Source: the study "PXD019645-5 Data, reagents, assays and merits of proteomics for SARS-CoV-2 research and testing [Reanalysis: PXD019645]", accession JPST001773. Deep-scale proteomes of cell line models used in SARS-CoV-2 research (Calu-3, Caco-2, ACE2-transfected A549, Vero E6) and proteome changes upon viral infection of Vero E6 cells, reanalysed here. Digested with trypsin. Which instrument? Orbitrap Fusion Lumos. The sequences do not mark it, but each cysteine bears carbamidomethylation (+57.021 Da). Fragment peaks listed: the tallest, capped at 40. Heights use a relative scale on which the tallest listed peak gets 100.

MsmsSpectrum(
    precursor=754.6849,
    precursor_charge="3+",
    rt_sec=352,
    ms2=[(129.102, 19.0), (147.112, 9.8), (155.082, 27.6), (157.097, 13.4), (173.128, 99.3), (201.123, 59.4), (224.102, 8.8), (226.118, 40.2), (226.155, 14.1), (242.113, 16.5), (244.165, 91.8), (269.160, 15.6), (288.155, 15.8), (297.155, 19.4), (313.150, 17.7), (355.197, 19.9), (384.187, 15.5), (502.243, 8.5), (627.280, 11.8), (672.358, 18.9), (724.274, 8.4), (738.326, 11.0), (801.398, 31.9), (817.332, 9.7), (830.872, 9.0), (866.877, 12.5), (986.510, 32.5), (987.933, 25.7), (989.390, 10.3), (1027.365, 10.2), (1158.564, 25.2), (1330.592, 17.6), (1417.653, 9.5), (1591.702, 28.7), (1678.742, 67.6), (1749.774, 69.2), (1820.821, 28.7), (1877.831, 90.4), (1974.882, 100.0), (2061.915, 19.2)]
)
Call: SLSPGAASSSSGDGDGKEGLEEPK
Estimated probability: 99%
Formula: C91H148N26O41
Calculated mass: 2261.0295 Da
Precursor mass error: +1.5 ppm
Intensity explained: 92%
Bonds covered: 16 of 23
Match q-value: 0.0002
Residues the ladder does not order: S1-L2, G12-D13, G14-D15, G16-K17, G19-L20
Assigned peaks: 147.112 [y1+ +K]; 244.165 [y2+ +P]; 502.243 [y4+ +EE]; 672.358 [y6+ +GL]; 801.398 [y7+ +E]; 986.510 [y9+ +GK]; 1158.564 [y11+ +GD]; 1330.592 [y13+ +GD]; 1417.653 [y14+ +S]; 1591.702 [y16+ +SS]; 1678.742 [y17+ +S]; 1749.774 [y18+ +A]; 1820.821 [y19+ +A]; 1877.831 [y20+ +G]; 1974.882 [y21+ +P]; 987.933 [y21++]; 2061.915 [y22+ +S]; 201.123 [b2+ +SL]; 288.155 [b3+ +S]; 129.102 [y1-H2O+]; 226.155 [y2-H2O+]; 355.197 [y3-H2O+]; 830.872 [y17-H2O++]; 866.877 [y18-NH3++]; 173.128 [a2+]; 155.082 [PG internal]; 224.102 [SPG-H2O internal]; 226.118 [PGA internal]; 242.113 [SPG internal]; 297.155 [PGAA internal]; 313.150 [SPGA internal]; 384.187 [PGAAS internal]